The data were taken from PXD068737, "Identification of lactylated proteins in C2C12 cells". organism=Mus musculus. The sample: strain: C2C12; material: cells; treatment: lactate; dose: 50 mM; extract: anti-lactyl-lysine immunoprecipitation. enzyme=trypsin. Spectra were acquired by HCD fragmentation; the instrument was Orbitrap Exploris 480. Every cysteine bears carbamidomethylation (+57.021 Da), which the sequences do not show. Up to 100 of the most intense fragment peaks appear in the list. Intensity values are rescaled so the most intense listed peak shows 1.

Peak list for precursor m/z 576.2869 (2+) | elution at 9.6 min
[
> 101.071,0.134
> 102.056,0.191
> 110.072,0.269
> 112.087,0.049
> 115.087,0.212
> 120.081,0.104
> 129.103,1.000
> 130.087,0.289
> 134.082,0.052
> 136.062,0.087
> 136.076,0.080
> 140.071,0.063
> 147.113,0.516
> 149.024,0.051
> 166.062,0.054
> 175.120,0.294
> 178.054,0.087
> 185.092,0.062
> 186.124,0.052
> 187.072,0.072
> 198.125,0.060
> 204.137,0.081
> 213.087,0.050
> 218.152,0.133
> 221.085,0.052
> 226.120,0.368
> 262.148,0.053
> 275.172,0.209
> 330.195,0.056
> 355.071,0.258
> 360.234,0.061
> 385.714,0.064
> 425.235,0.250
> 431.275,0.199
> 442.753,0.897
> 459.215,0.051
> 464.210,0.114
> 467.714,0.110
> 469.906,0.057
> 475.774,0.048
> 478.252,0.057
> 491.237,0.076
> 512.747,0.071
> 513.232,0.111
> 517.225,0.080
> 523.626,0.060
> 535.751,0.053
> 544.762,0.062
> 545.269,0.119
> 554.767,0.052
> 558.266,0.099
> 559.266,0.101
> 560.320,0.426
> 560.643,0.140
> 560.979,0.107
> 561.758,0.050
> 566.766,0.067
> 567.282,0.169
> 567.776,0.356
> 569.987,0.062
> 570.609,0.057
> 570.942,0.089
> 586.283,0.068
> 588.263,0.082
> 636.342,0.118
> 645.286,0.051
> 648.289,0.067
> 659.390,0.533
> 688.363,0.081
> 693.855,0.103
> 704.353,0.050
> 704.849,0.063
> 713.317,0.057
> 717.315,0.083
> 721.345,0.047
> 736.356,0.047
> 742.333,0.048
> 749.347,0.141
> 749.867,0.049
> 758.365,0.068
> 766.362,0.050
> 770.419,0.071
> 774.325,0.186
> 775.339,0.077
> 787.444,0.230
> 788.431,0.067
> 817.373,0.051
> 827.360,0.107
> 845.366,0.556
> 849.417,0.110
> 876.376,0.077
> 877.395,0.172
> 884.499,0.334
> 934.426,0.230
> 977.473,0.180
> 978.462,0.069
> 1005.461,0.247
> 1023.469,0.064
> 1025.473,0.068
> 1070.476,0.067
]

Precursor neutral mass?
Evaluating 2 × (m/z − 1.00728) gives 1150.559 Da.

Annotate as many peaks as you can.
immonium Q	101.071
immonium R-17	112.087
immonium F	120.081
y1-18	129.103
y1-17	130.087
y1	147.113
y2	218.152
y3	275.172
b3	464.210
b8(2+)	467.714
prec-18(2+)	567.282
prec-17(2+)	567.776
b5	648.289
y7	688.363
a6	721.345
b6	749.347
b7	877.395
b8	934.426
a9	977.473
b9	1005.461

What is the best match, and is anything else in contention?
RFCPSTQGAK [confident]

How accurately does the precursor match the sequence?
+3.4 ppm, based on a calculated m/z of 576.2849.

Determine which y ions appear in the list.
y1, y2, y3 and y7.

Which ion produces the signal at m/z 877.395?
The annotation at m/z 877.395 is b7, which stands for the first 7 residues (RFCPSTQ), charge 1+.